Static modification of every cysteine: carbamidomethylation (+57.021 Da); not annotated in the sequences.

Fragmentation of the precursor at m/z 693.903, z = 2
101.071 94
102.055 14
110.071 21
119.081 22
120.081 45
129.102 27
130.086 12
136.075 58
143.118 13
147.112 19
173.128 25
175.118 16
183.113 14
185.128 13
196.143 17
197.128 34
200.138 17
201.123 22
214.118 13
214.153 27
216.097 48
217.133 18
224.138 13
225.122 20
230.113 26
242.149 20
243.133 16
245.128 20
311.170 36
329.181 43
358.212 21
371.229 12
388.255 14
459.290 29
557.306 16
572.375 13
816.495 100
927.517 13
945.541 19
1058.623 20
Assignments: 147.11 y1 | 388.26 y3 | 459.29 y4 | 572.38 y5 | 816.50 y7 | 945.54 y8 | 1058.62 y9 | 201.12 b2 | 329.18 b3 | 129.10 y1-H2O | 130.09 y1-NH3 | 371.23 y3-NH3 | 183.11 b2-H2O | 311.17 b3-H2O | 173.13 a2 | 185.13 internal LA | 214.15 internal QL-CO | 216.10 internal SQ | 217.13 internal PF-CO | 225.12 internal LE-H2O | 242.15 internal QL | 243.13 internal LE | 245.13 internal PF | 358.21 internal PFL | 557.31 internal PFLAQ | 101.07 imm Q | 102.06 imm E | 120.08 imm F
Potential peptides: {"LSQLEPFLAQLK": "99%"}
Backbone bonds with an ion: 8 of 11 | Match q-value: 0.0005

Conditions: The peptides come from proteins digested with trypsin. Instrument: Q Exactive (fragmentation by HCD).